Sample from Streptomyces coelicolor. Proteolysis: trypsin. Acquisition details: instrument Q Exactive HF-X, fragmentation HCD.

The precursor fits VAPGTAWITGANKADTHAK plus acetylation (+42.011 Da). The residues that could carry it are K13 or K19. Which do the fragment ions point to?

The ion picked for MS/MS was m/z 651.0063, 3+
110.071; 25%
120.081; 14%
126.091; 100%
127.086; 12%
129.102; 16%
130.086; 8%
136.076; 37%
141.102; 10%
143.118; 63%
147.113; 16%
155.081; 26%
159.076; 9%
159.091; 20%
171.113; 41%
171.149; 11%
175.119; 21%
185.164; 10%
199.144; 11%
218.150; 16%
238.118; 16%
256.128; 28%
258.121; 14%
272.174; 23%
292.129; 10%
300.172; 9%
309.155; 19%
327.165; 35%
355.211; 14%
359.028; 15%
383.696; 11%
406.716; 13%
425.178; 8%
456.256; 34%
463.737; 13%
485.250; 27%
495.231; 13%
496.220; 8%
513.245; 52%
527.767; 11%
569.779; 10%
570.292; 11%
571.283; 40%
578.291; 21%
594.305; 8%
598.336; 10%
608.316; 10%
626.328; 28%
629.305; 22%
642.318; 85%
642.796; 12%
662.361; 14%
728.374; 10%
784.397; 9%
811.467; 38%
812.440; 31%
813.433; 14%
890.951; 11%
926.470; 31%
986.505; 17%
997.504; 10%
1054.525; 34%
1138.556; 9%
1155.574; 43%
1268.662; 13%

The modification is located at K13, i.e. VAPGTAWITGANK[Acetyl]ADTHAK. When tested against y4 at 456.256, y5 at 571.283 and y6 at 642.318, the placement at K13 holds and the placement at K19 does not.

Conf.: confident
What each peak is: 110.071 H immonium; 126.091 K(ac)-NH3 immonium; 127.086 int(PG-CO); 129.102 y1-H2O; 130.086 y1-NH3; 143.118 a2; 147.113 y1; 155.081 int(PG); 159.076 int(GT); 159.091 W immonium; 171.113 b2; 218.150 y2; 238.118 int(PGT-H2O); 256.128 int(PGT); 258.121 int(AW); 272.174 int(WI-CO); 300.172 int(WI); 327.165 int(APGT); 355.211 y3; 406.716 y7++; 425.178 int(ADTH); 456.256 y4; 463.737 y8++; 513.245 int(PGTAW); 527.767 y10++; 569.779 y11-NH3++; 571.283 y5; 578.291 y11++; 594.305 y17+++; 626.328 int(PGTAWI); 642.318 y6; 890.951 y17++; 926.470 y8; 997.504 y9; 1054.525 y10; 1138.556 y11-NH3; 1155.574 y11; 1268.662 y12